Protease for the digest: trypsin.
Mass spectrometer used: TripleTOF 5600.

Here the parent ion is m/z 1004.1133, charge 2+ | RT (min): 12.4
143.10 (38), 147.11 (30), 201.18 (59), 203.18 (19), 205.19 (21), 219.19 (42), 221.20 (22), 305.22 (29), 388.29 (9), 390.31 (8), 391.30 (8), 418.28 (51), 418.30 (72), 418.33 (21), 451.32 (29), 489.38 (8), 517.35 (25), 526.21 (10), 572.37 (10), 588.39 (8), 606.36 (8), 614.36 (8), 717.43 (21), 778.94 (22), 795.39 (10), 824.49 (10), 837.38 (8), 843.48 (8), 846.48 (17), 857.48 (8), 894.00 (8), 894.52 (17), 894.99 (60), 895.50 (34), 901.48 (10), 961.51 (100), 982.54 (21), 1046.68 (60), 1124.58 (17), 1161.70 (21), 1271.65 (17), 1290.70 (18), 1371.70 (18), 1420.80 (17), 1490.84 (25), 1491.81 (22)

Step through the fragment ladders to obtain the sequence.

The neutral mass calculated from the precursor m/z 1004.1133 and charge 2+ is 2006.212 Da.

y series, read from the C-terminus, starting from water plus a proton (19.018):
y1 451.32: +432.30 = K(+304.21)
y3 1046.68: +595.36 = a gap that could be K(+304.21) + Y
y4 1161.70: +115.02 = D
y? 1490.84: +329.14 = a gap, left open
Step from the final y ion to the whole peptide (MH+): 516.38 = a gap, left open

b series, reading in from the N-terminus, initial value a proton (1.007):
b1 418.30: +417.29 = L/I with the terminal +304.21
b3 588.39: +170.09 = a gap that could be A + V, or G + L/I
b4 717.43: +129.04 = E
b5 846.48: +129.05 = E
b6 961.51: +115.03 = D
b7 1124.58: +163.07 = Y
Whole peptide (MH+, less water) minus the last b ion: 864.63 = a gap, left open

Given the precursor mass, the b ion at 418.30 and the y ion at 1490.84 break bonds that are 99.09 apart: V
Given the precursor mass, the b ion at 588.39 and the y ion at 1490.84 break bonds that are 71.00 apart: A
Given the precursor mass, the b ion at 1124.58 and the y ion at 451.32 break bonds that are 432.33 apart: K(+304.21)

(itraq8)-LVAEEDYK(itraq8)K(itraq8), calculated mass 2006.182 Da, is the peptide that was matched. Note that the steps do not separate L from I.

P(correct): 0.99
Matched peaks: 390.31 [a1]; 418.30 [b1]; 451.32 [y1]; 489.38 [a2]; 588.39 [b3]; 717.43 [b4]; 778.94 [b8++]; 846.48 [b5]; 961.51 [b6]; 1046.68 [y3]; 1124.58 [b7]; 1161.70 [y4]; 1490.84 [y7]